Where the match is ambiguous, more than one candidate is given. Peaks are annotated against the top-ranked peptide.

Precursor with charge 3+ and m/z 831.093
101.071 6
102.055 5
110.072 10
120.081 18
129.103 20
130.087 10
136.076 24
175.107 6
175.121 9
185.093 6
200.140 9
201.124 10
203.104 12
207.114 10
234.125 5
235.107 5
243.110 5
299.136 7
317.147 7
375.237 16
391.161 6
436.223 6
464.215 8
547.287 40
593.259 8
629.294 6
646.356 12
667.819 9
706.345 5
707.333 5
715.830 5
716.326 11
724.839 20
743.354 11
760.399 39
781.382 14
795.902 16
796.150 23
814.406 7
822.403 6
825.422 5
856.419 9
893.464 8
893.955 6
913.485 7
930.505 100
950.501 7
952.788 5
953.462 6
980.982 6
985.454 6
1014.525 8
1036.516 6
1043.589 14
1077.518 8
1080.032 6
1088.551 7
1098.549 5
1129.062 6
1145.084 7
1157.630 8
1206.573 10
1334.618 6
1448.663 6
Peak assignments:
* 175.121 = y1+ +R
* 375.237 = y3+ +LS
* 547.287 = y5+ +GD
* 646.356 = y6+ +V
* 760.399 = y7+ +N
* 930.505 = y9+ +VA
* 1043.589 = y10+ +I
* 1157.630 = y11+ +N
* 893.464 = y16++
* 1014.525 = y18++ +EI
* 1145.084 = y20++ +NF
* 203.104 = b2+ +TT
* 317.147 = b3+ +N
* 464.215 = b4+ +F
* 593.259 = b5+ +E
* 706.345 = b6+ +I
* 1077.518 = b9+ +NKE
* 1206.573 = b10+ +E
* 1334.618 = b11+ +Q
* 667.819 = b11++
* 1448.663 = b12+ +N
* 724.839 = b12++
* 781.382 = b13++ +I
* 814.406 = y8-NH3+
* 913.485 = y9-NH3+
* 185.093 = b2-H2O+
* 299.136 = b3-H2O+
* 715.830 = b12-H2O++
* 716.326 = b12-NH3++
* 822.403 = b14-NH3++
* 175.107 = a2+
* 436.223 = a4+
* 825.422 = parent-NH3+++
* 201.124 = int. LS
* 243.110 = int. QN
* 391.161 = int. NFE
* 101.071 = Q immonium
* 102.055 = E immonium
* 120.081 = F immonium
Best hit: TTNFEINKEEQNIVANVGDLSR
How sure: 99%
Mods: none | Bonds covered: 15 of 21 | Protein match: Flagellar M-ring protein (fliF, Q72FA1) | Organism: Nitratidesulfovibrio vulgaris | Precursor neutral mass: 2490.257 Da | Order not shown by the fragments: N7-E9, V14-A15, G18-D19, L20-S21

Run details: The study covers Nitratidesulfovibrio vulgaris str. Hildenborough and Methanococcus maripaludis S2. Experimental condition: material: whole cells; medium: CCMA medium, anaerobic, 37 °C; time: stationary phase. Protease used: trypsin. Precursors were fragmented using HCD; instrument: Orbitrap Exploris 480.